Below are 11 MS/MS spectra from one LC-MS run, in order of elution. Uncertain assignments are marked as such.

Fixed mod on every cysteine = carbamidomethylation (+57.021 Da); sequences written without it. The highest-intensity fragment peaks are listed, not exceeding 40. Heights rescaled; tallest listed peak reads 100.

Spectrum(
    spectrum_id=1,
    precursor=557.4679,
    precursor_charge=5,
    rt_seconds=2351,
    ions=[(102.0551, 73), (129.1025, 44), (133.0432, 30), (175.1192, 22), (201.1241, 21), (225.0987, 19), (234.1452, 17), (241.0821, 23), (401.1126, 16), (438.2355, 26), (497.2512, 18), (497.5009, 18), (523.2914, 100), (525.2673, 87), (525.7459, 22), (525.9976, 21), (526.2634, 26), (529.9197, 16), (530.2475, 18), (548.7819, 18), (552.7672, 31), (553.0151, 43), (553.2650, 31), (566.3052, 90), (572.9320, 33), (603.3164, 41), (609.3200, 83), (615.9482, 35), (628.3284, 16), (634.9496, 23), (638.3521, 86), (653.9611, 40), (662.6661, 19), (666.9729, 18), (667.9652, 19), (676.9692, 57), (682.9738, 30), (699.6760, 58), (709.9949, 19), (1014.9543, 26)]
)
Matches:
- SHGGRKQGQHQQQ[Deamidated]EEEGGSVLSGFSK (15%)
- SHGGRKQGQHQ[Deamidated]QQEEEGGSVLSGFSK (15%)
- SHGGRKQGQHQQ[Deamidated]QEEEGGSVLSGFSK (15%)
- SHGGRKQ[Deamidated]GQHQQQEEEGGSVLSGFSK (15%)
- another sequence or form (40%)
The site of the modification is ambiguous.
Neutral mass: 2782.303 Da
Ions assigned, taking the likeliest candidate: 102.06 (imm E), 129.10 (y1-H2O), 225.10 (b2), 234.15 (y2), 438.24 (y4), 525.27 (y5), 529.92 (b14+++), 572.93 (b15+++), 615.95 (b16+++), 634.95 (b17+++), 638.35 (y6), 653.96 (b18+++), 682.97 (b19+++), 1014.95 (b19-H2O++)

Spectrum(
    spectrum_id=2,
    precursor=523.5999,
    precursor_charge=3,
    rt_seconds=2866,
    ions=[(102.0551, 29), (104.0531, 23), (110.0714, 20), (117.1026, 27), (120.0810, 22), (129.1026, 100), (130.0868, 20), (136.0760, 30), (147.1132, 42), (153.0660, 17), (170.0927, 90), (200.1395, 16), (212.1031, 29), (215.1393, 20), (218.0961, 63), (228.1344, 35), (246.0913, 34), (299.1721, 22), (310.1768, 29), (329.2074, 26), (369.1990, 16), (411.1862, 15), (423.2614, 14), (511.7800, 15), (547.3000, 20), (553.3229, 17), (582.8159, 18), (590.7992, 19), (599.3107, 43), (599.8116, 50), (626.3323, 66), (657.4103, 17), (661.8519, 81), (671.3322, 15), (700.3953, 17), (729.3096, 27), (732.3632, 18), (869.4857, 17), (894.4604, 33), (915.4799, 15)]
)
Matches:
- NMASAAKEQVDIYK as its M+1 isotope (99%)
Share of listed intensity explained: 50%
Neutral mass: 1567.778 Da (M+1 peak)
Ions assigned: 102.06 (imm E), 104.05 (imm M), 129.10 (y1-H2O), 130.09 (y1-NH3), 136.08 (imm Y), 147.11 (y1), 218.10 (a2), 246.09 (b2), 310.18 (y2), 423.26 (y3), 511.78 (y8++), 547.30 (y9++), 582.82 (y10++), 626.33 (y11++), 661.85 (y12++), 894.46 (y7)

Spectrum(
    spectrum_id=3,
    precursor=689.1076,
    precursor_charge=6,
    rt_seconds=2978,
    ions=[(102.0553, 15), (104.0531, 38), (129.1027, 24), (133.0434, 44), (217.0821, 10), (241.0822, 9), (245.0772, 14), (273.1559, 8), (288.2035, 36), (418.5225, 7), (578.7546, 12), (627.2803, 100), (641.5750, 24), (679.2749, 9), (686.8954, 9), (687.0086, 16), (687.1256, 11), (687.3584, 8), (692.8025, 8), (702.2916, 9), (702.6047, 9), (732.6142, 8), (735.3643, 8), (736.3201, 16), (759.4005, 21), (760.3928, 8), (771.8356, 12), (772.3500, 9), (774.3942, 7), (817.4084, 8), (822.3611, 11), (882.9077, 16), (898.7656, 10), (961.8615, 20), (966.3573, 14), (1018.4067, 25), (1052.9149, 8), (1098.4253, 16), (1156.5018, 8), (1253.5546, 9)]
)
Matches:
- KSDHSSSDDESSKPCCDLCMCTASMPPQCHCADIR (90%)
Share of listed intensity explained: 67%
Neutral mass: 4128.602 Da
Ions assigned: 102.06 (imm E), 104.05 (imm M), 133.04 (imm C(cam)), 217.08 (int ES), 245.08 (int DE), 288.20 (y2), 418.52 (y10+++), 578.75 (y9++), 627.28 (y10++), 641.58 (b17+++), 679.27 (b18+++), 692.80 (y11++), 732.61 (b19+++), 736.32 (y12++), 771.84 (y13++), 822.36 (y14++), 961.86 (b17++), 1018.41 (b18++), 1098.43 (b19++), 1156.50 (y9), 1253.55 (y10)

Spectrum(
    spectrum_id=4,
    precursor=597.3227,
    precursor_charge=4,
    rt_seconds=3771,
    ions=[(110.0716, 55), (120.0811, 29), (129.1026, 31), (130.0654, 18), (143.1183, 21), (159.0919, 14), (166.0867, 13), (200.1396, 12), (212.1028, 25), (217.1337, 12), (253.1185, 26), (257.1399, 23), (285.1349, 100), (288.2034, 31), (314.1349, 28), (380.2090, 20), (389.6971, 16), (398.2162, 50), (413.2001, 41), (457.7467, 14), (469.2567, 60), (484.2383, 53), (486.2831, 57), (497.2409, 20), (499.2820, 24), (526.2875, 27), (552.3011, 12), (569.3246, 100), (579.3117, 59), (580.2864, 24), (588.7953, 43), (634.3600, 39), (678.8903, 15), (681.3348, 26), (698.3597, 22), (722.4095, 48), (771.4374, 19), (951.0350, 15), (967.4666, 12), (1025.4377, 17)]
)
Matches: unassigned
Neutral mass: 2385.262 Da

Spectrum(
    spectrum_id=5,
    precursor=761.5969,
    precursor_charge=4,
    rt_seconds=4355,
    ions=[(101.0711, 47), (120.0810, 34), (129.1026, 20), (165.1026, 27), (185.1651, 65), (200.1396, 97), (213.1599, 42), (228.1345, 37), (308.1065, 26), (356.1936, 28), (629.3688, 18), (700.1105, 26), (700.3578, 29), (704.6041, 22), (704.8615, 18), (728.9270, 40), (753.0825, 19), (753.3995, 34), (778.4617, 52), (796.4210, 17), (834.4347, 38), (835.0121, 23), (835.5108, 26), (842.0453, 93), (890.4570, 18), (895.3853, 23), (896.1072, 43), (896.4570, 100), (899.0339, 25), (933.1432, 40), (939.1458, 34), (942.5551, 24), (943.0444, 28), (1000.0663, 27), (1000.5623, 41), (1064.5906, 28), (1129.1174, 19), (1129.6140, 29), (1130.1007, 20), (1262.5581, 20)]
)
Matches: no peptide assigned
Neutral mass: 3042.358 Da

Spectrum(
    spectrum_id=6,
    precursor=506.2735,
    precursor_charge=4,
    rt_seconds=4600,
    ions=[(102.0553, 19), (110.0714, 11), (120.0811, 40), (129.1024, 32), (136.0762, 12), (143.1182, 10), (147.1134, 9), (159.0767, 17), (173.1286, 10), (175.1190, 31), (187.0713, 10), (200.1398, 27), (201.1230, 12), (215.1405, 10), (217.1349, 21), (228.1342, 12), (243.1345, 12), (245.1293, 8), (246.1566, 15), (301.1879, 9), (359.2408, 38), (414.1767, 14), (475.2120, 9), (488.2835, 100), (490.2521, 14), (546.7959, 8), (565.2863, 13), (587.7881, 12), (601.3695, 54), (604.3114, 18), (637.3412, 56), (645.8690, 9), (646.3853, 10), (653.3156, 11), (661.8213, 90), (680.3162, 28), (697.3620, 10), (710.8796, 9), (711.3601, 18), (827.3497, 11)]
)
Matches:
- NIKHN[Deamidated]GNISLDDVIEIAR (70%)
- NIKHNGN[Deamidated]ISLDDVIEIAR (15%)
- N[Deamidated]IKHNGNISLDDVIEIAR (5%)
The site of the modification is ambiguous.
Neutral mass: 2021.065 Da
Ions assigned, taking the likeliest candidate: 102.06 (imm E), 110.07 (imm H), 173.13 (int IS-CO), 175.12 (y1), 200.14 (a2), 201.12 (int IS), 215.14 (int IE-CO), 228.13 (b2), 243.13 (int IE), 246.16 (y2), 301.19 (y5++), 359.24 (y3), 488.28 (y4), 490.25 (b9++), 546.80 (b10++), 601.37 (y5), 604.31 (b11++), 661.82 (b12++), 711.36 (b13++)

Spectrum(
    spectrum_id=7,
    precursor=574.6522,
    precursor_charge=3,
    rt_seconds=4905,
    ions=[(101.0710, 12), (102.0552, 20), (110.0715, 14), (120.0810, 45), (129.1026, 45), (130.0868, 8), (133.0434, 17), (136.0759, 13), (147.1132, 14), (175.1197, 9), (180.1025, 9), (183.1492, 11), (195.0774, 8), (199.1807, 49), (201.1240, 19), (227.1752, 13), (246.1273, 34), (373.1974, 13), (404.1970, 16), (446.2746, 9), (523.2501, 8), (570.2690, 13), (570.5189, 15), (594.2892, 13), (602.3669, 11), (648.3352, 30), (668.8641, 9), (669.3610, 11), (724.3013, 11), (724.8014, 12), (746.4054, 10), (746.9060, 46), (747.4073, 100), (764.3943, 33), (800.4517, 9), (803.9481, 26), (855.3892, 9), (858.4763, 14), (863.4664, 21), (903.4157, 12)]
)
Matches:
- NKEYIPIVGLADFNK as its M+1 isotope (99%)
Share of listed intensity explained: 38%
Neutral mass: 1720.935 Da (M+1 peak)
Ions assigned: 102.06 (imm E), 120.08 (imm F), 129.10 (y1-H2O), 130.09 (y1-NH3), 136.08 (imm Y), 147.11 (y1), 373.20 (b6++), 523.25 (y4), 594.29 (y5), 648.34 (b5), 764.39 (y7), 803.95 (y14++), 858.48 (b7), 863.47 (y8)

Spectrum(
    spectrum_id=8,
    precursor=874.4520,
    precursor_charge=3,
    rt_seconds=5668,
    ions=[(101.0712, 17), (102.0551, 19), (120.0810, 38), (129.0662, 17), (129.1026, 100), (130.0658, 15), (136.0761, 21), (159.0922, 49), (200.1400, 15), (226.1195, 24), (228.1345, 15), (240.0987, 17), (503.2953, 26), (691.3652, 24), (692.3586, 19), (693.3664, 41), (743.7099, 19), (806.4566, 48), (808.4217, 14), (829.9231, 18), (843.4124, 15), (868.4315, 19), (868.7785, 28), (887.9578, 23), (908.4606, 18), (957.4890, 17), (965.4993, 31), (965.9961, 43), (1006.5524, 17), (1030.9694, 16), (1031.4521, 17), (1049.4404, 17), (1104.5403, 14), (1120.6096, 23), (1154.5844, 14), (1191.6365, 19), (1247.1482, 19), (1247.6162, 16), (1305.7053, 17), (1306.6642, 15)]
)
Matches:
- KNAMFVPHYNLN[Deamidated]ANSIIYALNGR (55%)
- KNAMFVPHYN[Deamidated]LNANSIIYALNGR (30%)
- another sequence or form (15%)
The site of the modification is ambiguous.
Neutral mass: 2620.334 Da
Ions assigned, taking the likeliest candidate: 120.08 (imm F), 136.08 (imm Y), 200.14 (int NL-CO), 226.12 (b2-NH3), 228.13 (int NL), 691.37 (b6), 693.37 (y6), 806.46 (y7), 868.43 (parent-H2O+++), 868.78 (parent-NH3+++), 908.46 (b16++), 957.49 (y17-NH3++), 966.00 (y17++), 1006.55 (y9), 1120.61 (y10), 1154.58 (y20++), 1191.64 (y11), 1306.66 (y12)

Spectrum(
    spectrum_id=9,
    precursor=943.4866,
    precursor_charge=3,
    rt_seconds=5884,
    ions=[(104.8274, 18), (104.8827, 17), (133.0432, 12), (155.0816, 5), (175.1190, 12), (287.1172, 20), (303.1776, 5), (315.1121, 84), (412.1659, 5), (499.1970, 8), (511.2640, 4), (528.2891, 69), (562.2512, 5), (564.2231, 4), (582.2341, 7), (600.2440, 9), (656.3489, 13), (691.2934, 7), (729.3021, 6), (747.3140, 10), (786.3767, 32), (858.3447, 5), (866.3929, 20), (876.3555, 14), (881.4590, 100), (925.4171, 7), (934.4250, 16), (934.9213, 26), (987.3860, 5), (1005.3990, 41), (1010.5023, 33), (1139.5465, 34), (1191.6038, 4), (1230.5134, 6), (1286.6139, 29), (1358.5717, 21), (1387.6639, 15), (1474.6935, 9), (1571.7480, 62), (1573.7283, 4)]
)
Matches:
- AMAATPADVKEYPNSYVFVIDMPGLK as its M+1 isotope (50%)
- MSLNSKHM[Oxidation]NLLRPSSPPPTDSSFIR (5%)
- another sequence or form (45%)
The evidence is split between these peptides.
Neutral mass: 2827.438 Da (M+1 peak)
Ions assigned, taking the likeliest candidate: 528.29 (y5-NH3), 1191.60 (y21++)

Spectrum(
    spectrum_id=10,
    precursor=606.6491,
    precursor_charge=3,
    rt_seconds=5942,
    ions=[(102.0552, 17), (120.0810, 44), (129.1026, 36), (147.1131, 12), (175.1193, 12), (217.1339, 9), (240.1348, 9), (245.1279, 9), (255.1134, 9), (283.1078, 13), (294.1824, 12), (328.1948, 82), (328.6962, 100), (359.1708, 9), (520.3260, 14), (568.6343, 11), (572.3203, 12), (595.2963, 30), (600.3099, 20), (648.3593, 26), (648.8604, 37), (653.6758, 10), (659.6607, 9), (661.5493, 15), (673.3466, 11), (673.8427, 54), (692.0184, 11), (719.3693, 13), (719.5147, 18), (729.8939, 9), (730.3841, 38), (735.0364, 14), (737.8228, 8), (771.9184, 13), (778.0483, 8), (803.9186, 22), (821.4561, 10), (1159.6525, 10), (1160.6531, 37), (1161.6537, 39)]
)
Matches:
- NPFLFGSN[Deamidated]RFETLFK (80%)
- another sequence or form (20%)
Neutral mass: 1816.925 Da
Ions assigned: 102.06 (imm E), 120.08 (imm F), 129.10 (y1-H2O), 147.11 (y1), 294.18 (y2), 359.17 (b3), 568.63 (y14+++), 600.31 (y10++), 673.84 (y11++), 730.38 (y12++), 803.92 (y13++)

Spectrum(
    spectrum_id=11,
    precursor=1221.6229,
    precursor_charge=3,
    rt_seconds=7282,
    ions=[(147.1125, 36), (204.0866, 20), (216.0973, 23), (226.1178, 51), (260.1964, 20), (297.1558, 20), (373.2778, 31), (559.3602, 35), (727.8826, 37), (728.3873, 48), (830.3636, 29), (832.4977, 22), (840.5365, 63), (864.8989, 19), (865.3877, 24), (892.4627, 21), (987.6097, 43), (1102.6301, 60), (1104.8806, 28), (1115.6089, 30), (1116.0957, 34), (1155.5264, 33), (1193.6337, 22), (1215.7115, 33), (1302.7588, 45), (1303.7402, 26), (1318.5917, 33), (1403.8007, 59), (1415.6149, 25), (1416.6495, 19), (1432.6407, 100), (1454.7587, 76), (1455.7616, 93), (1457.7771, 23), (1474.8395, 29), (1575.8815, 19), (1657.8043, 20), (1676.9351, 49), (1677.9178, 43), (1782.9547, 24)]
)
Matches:
- Q[Deamidated]NIGQNSSPDIYNPQAGSITTATSLDFPALWLLK as its M+1 isotope (75%)
- another sequence or form (25%)
Neutral mass: 3661.847 Da (M+1 peak)
Ions assigned: 147.11 (y1), 216.10 (a2), 226.12 (int PQ), 260.20 (y2), 297.16 (int PQA), 373.28 (y3), 559.36 (y4), 830.36 (b8), 840.54 (y7), 987.61 (y8), 1102.63 (y9), 1115.61 (y21++), 1155.53 (b11), 1215.71 (y10), 1302.76 (y11), 1318.59 (b12), 1403.80 (y12), 1415.61 (b13-NH3), 1432.64 (b13), 1474.84 (y13), 1575.88 (y14), 1676.94 (y15)

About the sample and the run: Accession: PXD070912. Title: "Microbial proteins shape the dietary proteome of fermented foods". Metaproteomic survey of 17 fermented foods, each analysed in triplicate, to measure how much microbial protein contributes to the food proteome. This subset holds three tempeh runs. Sample details: material: tempeh; extract: SDS lysate, S-Trap tryptic peptides. The peptides result from digestion with trypsin. Spectra were acquired by HCD fragmentation; the instrument was Orbitrap Exploris 480.